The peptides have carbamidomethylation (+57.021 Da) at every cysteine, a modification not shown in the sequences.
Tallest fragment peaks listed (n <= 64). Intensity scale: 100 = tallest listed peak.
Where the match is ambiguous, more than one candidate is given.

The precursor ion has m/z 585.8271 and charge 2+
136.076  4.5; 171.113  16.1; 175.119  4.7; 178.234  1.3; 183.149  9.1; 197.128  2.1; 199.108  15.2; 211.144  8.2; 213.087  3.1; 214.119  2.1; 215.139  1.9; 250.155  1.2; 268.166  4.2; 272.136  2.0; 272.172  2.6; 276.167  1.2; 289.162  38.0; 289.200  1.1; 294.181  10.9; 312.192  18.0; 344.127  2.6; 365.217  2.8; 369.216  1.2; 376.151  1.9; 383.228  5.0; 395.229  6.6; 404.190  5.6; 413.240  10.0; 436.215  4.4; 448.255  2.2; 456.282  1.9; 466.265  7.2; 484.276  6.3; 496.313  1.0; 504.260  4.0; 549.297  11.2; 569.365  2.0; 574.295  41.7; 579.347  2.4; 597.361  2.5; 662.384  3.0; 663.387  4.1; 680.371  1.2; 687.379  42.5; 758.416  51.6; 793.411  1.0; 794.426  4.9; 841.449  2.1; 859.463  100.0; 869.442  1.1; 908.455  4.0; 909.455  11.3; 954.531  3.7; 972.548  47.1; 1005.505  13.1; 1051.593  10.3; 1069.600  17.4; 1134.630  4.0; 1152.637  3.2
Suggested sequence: TPLTALAVDNR [0.60] / TPLTAIAVDNR [0.35]
Peaks accounted for, taking the likeliest candidate: {"171.113": "a2", "175.119": "y1", "183.149": "int(PL-CO)", "197.128": "int(LT-H2O)", "199.108": "b2", "211.144": "int(PL)", "215.139": "int(LT)", "272.136": "y2-NH3", "289.162": "y2", "294.181": "b3-H2O", "312.192": "b3", "383.228": "int(PLTA)", "395.229": "b4-H2O", "404.190": "y3", "413.240": "b4", "456.282": "a5", "466.265": "b5-H2O", "484.276": "b5", "496.313": "int(PLTAL)", "569.365": "a6", "574.295": "y5", "579.347": "b6-H2O", "597.361": "b6", "687.379": "y6", "758.416": "y7", "841.449": "y8-H2O", "859.463": "y8", "954.531": "y9-H2O", "972.548": "y9", "1051.593": "y10-H2O", "1069.600": "y10"}

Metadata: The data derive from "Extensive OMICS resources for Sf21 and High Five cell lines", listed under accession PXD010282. Species listed for the study: Spodoptera frugiperda and Trichoplusia ni. Experimental condition: strain: High Five; material: cells; extract: tryptic peptides, high pH reversed-phase prefractionated; method: MaxQuant Andromeda peak list, HCD FTMS. Proteins were digested with trypsin. Processing: isotope clusters collapsed and converted to charge 1; other peaks left as measured.